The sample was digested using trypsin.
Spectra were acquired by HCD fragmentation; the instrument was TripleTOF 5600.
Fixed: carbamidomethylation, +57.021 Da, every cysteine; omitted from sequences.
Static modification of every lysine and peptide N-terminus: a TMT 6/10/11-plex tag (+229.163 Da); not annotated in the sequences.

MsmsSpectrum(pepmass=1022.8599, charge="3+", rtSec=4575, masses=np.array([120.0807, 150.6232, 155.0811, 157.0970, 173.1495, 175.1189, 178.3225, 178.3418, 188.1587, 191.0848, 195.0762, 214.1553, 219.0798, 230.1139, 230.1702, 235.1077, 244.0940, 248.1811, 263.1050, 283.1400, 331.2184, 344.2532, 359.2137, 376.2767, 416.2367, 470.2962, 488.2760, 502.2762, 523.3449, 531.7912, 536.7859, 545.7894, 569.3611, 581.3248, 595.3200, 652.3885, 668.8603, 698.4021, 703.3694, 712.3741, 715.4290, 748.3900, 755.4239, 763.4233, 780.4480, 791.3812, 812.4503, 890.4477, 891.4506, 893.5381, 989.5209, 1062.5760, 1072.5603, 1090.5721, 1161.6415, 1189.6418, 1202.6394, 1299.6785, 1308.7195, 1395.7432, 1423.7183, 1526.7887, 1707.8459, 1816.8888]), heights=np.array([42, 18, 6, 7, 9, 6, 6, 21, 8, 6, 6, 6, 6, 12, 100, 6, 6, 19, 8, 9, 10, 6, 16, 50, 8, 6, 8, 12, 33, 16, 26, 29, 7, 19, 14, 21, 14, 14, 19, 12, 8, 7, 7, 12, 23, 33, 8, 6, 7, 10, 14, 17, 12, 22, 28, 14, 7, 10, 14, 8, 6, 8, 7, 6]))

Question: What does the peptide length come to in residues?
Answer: The peptide has 23 residues.

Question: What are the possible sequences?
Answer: RTVEGGSSSVFSMFDQTQIQEFK
Match probability: 98%

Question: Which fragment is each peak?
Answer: imm(F) 120.0807, SM-28 internal 191.0848, SM internal 219.0798, QT internal 230.1139, whole tag 230.1702, FS internal 235.1077, DQ internal 244.0940, FD internal 263.1050, y1 376.2767, b2-17 470.2962, b8^2 502.2762, y2 523.3449, b9-18^2 536.7859, b9^2 545.7894, b3-17 569.3611, b10^2 595.3200, y3 652.3885, b11^2 668.8603, b4-17 698.4021, b12-18^2 703.3694, b12^2 712.3741, b4 715.4290, y10-17^2 748.3900, b5-17 755.4239, y4-17 763.4233, y4 780.4480, b6-17 812.4503, y5 893.5381, a9 1062.5760, b9-18 1072.5603, b9 1090.5721, a10 1161.6415, b10 1189.6418, b15 1816.8888

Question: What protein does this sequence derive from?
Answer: Myosin regulatory light chain 11 (MYL11, Q96A32), residues 9 to 31.

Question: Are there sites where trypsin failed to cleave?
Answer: 1; cleavage was missed after R1.